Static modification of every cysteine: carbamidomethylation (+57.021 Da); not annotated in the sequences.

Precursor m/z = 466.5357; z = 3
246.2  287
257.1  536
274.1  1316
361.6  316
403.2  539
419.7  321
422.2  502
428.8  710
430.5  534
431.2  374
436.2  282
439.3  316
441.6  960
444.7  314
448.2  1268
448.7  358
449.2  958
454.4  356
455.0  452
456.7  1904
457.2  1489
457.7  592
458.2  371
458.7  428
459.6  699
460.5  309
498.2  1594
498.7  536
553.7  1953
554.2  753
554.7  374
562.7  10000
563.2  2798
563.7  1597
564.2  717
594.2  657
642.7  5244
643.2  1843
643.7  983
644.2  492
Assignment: LCELCKGDCSR, confident
Modified residues: only the fixed ones
Precursor mass error: -3.2 ppm
Intensity explained: 52%
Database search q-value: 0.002
Peak annotations: y3+ at 422.2, y5+ at 594.2, y6++ at 361.6, y7++ at 441.6, y9++ at 562.7, y10++ at 642.7, b2+ at 274.1, b3+ at 403.2, b7++ at 431.2, y9-H2O++ at 553.7, a2+ at 246.2, y8++ or b4-H2O+ at 498.2

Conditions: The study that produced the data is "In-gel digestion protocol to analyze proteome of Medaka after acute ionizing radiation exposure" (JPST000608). Proteins were digested with trypsin. Expect fragment mass errors of up to 0.5 m/z.